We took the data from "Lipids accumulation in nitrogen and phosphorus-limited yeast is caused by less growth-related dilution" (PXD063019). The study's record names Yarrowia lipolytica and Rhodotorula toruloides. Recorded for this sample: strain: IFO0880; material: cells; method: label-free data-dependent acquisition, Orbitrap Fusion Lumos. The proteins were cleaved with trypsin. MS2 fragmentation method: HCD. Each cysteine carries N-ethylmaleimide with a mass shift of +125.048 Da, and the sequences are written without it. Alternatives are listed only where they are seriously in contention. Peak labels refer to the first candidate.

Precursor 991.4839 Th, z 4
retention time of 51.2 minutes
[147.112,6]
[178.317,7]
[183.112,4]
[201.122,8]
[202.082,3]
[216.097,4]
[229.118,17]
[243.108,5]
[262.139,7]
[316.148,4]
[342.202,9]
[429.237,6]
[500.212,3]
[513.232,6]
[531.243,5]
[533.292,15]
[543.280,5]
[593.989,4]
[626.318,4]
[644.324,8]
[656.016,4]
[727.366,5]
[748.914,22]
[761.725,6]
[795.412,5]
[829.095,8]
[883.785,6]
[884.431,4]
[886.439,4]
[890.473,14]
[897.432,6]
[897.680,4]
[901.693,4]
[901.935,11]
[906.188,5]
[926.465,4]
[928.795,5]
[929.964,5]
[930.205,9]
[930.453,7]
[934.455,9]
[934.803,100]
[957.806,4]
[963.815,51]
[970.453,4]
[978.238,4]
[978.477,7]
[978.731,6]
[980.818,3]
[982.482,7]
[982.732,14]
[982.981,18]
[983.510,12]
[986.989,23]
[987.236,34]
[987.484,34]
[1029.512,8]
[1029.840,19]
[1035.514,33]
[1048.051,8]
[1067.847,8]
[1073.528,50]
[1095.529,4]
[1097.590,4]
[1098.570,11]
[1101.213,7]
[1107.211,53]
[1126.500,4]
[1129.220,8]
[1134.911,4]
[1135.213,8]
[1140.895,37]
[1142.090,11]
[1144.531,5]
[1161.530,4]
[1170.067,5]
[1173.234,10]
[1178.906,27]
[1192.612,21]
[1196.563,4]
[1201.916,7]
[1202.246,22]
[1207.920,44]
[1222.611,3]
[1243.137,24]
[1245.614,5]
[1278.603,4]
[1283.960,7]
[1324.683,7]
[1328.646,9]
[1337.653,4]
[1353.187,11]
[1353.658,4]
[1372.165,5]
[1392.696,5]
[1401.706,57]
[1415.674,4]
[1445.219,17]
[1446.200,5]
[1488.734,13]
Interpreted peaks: 147.11: y1+ +K, 262.14: y2+ +D, 533.29: y5+ +ASI, 1097.59: y11+, 748.91: y14++ +SRR, 890.47: y17++ +PAD, 593.99: y17+++, 656.02: y19+++ +SV, 1048.05: y20++ +E, 1098.57: y21++ +T, 1142.09: y22++ +S, 761.73: y22+++, 1192.61: y23++ +T, 795.41: y23+++, 1243.14: y24++ +T, 829.10: y24+++, 1324.68: y25++ +Y, 1353.19: y26++ +G, 1401.71: y27++ +P, 934.80: y27+++, 1445.22: y28++ +S, 963.82: y28+++, 1488.73: y29++ +S, 1035.51: y30+++ +Q, 1073.53: y31+++ +N, 1107.21: y32+++ +T, 1140.90: y33+++ +T, 1178.91: y34+++ +N, 1207.92: y35+++ +S, 906.19: y35++++, 1245.61: y36+++ +I, 1283.96: y37+++ +D, 229.12: b2+ +ID, 342.20: b3+ +I, 429.24: b4+ +S, 543.28: b5+ +N, 644.32: b6+ +T, 987.48: b9+ +TNQ, 1161.53: b11+ +SS, 316.15: y6-NH3++, 1392.70: y27-H2O++, 626.32: b6-H2O+, 727.37: b7-H2O+, 970.45: b9-NH3+, 1144.53: b11-NH3+, 201.12: a2+, 986.99: prec-H2O++++, 987.24: prec-NH3++++, 202.08: internal SN, 216.10: internal NT, 243.11: internal NQ
Potential peptides:
1. IDISNTTNQSSPGYTTSTESVPADSRRPAAPIDASIDK: almost certain
Chemical formula: C165H268N48O65; Monoisotopic mass: 3961.9141 Da; Error: -1.9 ppm; Matched intensity: 72%; Bond coverage: 25 of 37; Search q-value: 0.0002; Order not fixed by the main ion series: S20-V21, P22-D24, S25-R27, P28-D33, A34-I36